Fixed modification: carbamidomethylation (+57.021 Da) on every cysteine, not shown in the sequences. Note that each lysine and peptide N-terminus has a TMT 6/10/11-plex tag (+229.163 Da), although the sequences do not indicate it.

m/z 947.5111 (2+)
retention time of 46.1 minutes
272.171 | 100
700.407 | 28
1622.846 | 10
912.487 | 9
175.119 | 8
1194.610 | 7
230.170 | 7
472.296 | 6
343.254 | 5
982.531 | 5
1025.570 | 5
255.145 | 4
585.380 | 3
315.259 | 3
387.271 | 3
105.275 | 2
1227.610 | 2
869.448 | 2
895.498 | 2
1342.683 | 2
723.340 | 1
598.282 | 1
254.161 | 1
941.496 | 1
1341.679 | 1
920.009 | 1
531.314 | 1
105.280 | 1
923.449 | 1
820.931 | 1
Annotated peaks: 175.12 y1 +R; 272.17 y2 +P; 869.45 y8; 982.53 y9 +L; 1194.61 y11 +PD; 343.25 b1 +L; 472.30 b2 +E; 585.38 b3 +L; 700.41 b4 +D; 912.49 b6 +PD; 1025.57 b7 +L; 1622.85 b13; 254.16 y2-H2O; 255.15 y2-NH3; 315.26 a1; 598.28 internal PSIQGD; 230.17 whole tag
Proposed peptide: LELDPDLPSIQGDPR
Est. probability: 99%
Calculated monoisotopic mass: 1893.0046 Da; Mass error: +1.6 ppm; Cleavages seen: 8 of 14; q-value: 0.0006; Order not shown by the fragments: P5-D6, P8-D13

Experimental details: The sample comes from Oceanidesulfovibrio marinus. Conditions of this sample: run type: fraction series; strain: CS1; material: cells. The peptides result from digestion with trypsin. Acquired on Q Exactive Plus with HCD.